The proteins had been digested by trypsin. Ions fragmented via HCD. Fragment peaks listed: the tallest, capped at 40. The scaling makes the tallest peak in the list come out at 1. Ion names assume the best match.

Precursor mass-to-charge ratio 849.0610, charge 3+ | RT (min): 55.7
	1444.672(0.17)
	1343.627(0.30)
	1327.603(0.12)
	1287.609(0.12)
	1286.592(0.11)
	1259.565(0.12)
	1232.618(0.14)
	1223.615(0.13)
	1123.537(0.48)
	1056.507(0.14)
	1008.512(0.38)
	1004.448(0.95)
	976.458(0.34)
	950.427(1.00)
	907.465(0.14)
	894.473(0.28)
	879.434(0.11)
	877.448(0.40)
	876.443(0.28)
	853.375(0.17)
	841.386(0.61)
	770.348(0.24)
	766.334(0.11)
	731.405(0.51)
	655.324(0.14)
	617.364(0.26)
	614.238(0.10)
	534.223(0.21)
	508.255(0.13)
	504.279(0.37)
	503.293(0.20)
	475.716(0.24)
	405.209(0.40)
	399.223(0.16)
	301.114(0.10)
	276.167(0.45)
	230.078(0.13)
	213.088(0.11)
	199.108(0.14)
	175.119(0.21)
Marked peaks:
175.119: y1 +R
276.167: y2 +T
405.209: y3 +E
504.279: y4 +V
617.364: y5 +L
731.405: y6 +N
894.473: y7 +Y
1008.512: y8 +N
1123.537: y9 +D
1286.592: y10 +Y
1343.627: y11 +G
1444.672: y12 +T
508.255: b5
655.324: b6 +F
770.348: b7 +D
841.386: b8 +A
1004.448: b9 +Y
1259.565: b12 +PTG
877.448: y7-NH3
976.458: a9
199.108: internal PT
230.078: internal DN
534.223: internal PTGYD
Likeliest peptide: GLEAHFDAYPTGYDNYNLVETR, firm
Mods: none
Formula: C114H161N29O38
Calculated monoisotopic mass: 2544.1557 Da
Precursor error: +2.1 ppm
Bonds covered: 17 of 21
Observed mass: 2544.161 Da
Residues the ladder does not order: G1-H5